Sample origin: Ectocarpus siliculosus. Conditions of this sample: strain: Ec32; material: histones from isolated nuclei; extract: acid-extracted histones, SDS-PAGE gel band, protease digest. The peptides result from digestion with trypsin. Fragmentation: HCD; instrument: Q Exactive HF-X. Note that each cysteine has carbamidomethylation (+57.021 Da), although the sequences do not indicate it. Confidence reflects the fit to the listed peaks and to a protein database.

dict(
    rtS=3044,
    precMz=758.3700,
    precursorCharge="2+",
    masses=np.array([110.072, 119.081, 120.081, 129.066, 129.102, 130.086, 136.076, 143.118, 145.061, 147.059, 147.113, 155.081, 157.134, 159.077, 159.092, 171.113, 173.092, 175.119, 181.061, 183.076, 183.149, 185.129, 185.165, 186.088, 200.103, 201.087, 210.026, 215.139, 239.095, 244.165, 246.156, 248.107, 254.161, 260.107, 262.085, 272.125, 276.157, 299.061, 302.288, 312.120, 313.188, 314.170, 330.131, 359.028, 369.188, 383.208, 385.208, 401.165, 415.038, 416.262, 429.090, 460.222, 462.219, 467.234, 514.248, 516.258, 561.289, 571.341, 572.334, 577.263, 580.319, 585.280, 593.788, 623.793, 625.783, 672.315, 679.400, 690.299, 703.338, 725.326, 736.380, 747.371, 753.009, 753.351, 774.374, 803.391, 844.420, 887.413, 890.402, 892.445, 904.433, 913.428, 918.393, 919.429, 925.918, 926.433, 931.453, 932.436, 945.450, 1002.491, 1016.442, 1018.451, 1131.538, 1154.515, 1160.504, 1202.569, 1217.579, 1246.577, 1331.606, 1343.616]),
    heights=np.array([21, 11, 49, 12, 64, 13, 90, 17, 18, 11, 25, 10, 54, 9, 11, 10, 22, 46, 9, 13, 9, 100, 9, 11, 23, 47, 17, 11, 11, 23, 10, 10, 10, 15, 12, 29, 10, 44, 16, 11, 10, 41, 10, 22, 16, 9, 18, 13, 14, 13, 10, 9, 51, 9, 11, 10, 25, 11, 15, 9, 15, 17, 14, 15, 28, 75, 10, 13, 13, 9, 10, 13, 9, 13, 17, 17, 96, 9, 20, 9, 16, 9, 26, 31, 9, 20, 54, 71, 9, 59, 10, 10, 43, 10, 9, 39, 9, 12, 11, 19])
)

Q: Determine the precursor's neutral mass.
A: In daltons, 1514.725, from (m/z − 1.00728) × 2.

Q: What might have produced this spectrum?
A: LAEAEASPWVGEEK (99%)

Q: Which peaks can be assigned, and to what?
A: 129.102 [y1-H2O]; 130.086 [y1-NH3]; 147.113 [y1]; 157.134 [a2]; 159.092 [imm W]; 185.129 [b2]; 272.125 [internal-AEA]; 276.157 [y2]; 312.120 [internal-EAE-H2O]; 314.170 [b3]; 330.131 [internal-EAE]; 383.208 [internal-PWV]; 385.208 [b4]; 401.165 [internal-AEAE]; 462.219 [y4]; 514.248 [b5]; 561.289 [y5]; 585.280 [b6]; 672.315 [b7]; 747.371 [y6]; 844.420 [y7]; 913.428 [y8-H2O]; 931.453 [y8]; 1002.491 [y9]; 1131.538 [y10]; 1202.569 [y11]; 1331.606 [y12]